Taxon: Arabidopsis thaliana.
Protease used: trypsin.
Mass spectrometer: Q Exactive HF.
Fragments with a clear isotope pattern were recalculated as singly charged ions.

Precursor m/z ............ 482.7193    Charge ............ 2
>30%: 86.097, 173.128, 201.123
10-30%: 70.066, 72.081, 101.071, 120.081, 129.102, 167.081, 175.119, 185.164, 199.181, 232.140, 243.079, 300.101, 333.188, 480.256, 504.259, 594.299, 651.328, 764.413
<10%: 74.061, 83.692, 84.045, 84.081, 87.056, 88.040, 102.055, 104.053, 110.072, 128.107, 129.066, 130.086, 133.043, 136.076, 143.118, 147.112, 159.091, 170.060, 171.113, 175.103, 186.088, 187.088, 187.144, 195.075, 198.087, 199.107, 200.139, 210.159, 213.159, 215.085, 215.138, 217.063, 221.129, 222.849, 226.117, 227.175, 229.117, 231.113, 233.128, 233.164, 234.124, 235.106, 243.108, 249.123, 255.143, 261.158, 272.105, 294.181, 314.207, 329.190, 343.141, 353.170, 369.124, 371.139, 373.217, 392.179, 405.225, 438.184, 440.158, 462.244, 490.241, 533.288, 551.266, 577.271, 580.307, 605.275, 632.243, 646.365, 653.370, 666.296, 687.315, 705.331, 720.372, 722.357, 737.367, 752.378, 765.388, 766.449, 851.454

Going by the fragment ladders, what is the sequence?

Neutral mass 963.424 Da (precursor m/z 482.7193, 2+).

The y ions, taken from the C-terminus, build up from water plus a proton (19.018):
y1 175.119: +156.101 = R
y2 232.140: +57.021 = G
y3 333.188: +101.048 = T
y4 480.256: +147.068 = F
y5 594.299: +114.043 = N
y(n) 722.357: +128.058 = possibly Q, or A + G
Gap between the last y ion and the whole peptide (MH+): 242.07 = a gap, not read here

b series (read from the N-terminus; start 1.007, a proton):
b(n) 243.079: +242.072 = a gap, not read here
b(n) 300.101: +57.022 = G
b(n) 371.139: +71.038 = A
b(n) 632.243: +261.104 = possibly F + N
Final b -> MH+ less water: 314.18 = possibly K + W

Reading, N- to C-terminus: [242.072 Da]GANFTGR (unresolved stretches are given as masses).

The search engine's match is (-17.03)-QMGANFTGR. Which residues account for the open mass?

The gap of 242.072 is (-17.03)-QM, calculated 242.073.
Calculated mass 963.423 Da; observed 963.424 Da.

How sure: near certain
Peak labels:
- y1, 175.119
- y2, 232.140
- y3, 333.188
- y4, 480.256
- y5, 594.299
- y7, 722.357
- b2, 243.079
- b3, 300.101
- b4, 371.139
- b6, 632.243
- y4-H2O, 462.244
- y5-NH3, 577.271
- y7-NH3, 705.331
- y7-NH3^2, 353.170
- a1, 84.045
- a2, 215.085
- a3, 272.105
- a4, 343.141
- internal GAN, 243.108
- T immonium, 74.061
- N immonium, 87.056
- Q immonium, 101.071
- M immonium, 104.053
- F immonium, 120.081